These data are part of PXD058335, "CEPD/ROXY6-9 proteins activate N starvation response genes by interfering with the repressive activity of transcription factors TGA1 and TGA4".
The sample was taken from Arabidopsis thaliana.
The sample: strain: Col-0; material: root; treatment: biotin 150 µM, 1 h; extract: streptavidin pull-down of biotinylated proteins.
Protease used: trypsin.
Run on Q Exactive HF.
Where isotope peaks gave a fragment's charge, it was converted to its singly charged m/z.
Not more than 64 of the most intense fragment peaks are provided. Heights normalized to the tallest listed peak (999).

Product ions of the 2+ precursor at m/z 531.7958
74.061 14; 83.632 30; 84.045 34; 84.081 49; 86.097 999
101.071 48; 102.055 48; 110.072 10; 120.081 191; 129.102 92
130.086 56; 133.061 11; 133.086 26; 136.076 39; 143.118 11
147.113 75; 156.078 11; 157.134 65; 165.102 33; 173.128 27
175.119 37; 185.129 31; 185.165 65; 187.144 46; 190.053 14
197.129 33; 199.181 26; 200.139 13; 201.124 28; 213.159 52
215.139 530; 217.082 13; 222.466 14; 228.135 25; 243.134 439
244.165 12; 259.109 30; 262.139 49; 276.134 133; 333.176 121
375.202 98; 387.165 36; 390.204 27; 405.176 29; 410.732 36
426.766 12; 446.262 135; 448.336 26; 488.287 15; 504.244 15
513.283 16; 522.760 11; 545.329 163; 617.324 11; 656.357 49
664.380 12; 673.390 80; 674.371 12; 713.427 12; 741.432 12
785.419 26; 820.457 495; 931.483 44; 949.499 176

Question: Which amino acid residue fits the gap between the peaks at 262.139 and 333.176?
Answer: That is a gap of 71.037, so it matches alanine (A) (residue mass 71.037).

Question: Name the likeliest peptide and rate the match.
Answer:
* IEFQVLADK (confident)

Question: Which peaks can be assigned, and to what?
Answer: 84.05 is immonium E-H2O; 84.08 is immonium K-NH3; 86.10 is immonium L/I; 101.07 is immonium Q; 102.06 is immonium E; 120.08 is immonium F; 129.10 is y1-H2O; 130.09 is y1-NH3; 147.11 is y1; 157.13 is internal-LA-CO; 185.13 is internal-LA; 185.17 is internal-VL-CO; 200.14 is internal-QV-CO; 213.16 is internal-VL; 215.14 is a2; 228.14 is internal-QV; 243.13 is b2; 262.14 is y2; 276.13 is internal-FQ; 333.18 is y3; 375.20 is internal-FQV; 387.17 is internal-EFQ-H2O; 390.20 is b3; 405.18 is internal-EFQ; 410.73 is y7++; 446.26 is y4; 488.29 is internal-FQVL; 504.24 is internal-EFQV; 545.33 is y5; 617.32 is b5; 656.36 is y6-NH3; 673.39 is y6; 820.46 is y7; 931.48 is y8-H2O; 949.50 is y8

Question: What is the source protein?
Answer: Biotin carboxylase, chloroplastic (CAC2, O04983), residues 281 to 289 (not unique: other genes encoding it, 3).

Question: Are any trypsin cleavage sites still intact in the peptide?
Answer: None.